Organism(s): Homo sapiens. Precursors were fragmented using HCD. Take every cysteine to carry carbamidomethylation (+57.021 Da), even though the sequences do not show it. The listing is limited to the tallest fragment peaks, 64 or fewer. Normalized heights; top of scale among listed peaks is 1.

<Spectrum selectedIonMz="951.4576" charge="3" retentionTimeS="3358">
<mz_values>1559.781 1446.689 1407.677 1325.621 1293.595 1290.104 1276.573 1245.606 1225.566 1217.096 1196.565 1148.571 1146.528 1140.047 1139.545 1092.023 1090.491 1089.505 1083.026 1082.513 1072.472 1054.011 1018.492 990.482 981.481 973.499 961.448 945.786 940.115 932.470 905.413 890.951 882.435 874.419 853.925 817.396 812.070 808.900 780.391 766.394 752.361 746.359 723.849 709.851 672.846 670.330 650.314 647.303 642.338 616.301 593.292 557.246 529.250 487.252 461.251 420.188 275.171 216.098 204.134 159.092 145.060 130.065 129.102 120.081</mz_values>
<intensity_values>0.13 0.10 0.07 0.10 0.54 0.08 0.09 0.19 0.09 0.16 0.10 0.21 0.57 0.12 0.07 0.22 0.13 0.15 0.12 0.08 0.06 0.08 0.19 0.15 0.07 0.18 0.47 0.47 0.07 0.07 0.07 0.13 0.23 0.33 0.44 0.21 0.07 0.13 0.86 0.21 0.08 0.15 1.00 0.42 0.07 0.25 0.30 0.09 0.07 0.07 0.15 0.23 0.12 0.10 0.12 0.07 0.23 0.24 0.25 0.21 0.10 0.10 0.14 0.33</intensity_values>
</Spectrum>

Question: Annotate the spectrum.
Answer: y2 +KG 204.134 | y3 +A 275.171 | y4 +W 461.251 | y7 +GNN 746.359 | y9 +GA 874.419 | y10 +S 961.448 | y11 +Q 1089.505 | y12 +G 1146.528 | y13 +F 1293.595 | y13++ 647.303 | y20++ 1092.023 | y21++ +L 1148.571 | y22++ +H 1217.096 | y23++ +G 1245.606 | b2 +SG 145.060 | b3 +A 216.098 | b5 +FG 420.188 | b6 +H 557.246 | b7 +L 670.330 | b8 +F 817.396 | b9 +R 973.499 | b9++ 487.252 | b11++ +PD 593.292 | b12++ +N 650.314 | b13 +F 1446.689 | b13++ 723.849 | b14 +I 1559.781 | b14++ 780.391 | b15++ +F 853.925 | b16++ +G 882.435 | b19++ +QSG 1018.492 | b20++ +A 1054.011 | b21++ +G 1082.513 | b22++ +N 1139.545 | b23++ +N 1196.565 | y11-NH3 1072.472 | y13-NH3 1276.573 | y20-H2O++ 1083.026 | y21-NH3++ 1140.047 | a6 529.250 | a7 642.338 | precursor-NH3+++ 945.786 | imm(F) 120.081 | imm(W) 159.092

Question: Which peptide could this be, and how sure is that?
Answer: SGAFGHLFRPDNFIFGQSGAGNNWAKG (prob. 99%)

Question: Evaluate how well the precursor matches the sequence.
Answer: Taking 951.4599 as the calculated m/z, the error equals -2.4 ppm.

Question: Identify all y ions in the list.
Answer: y2, y3, y4, y7, y9, y10, y11, y12, y13, y20, y21, y22 and y23.

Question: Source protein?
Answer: Tubulin beta-3 chain (TUBB3, Q13509), residues 78 to 104.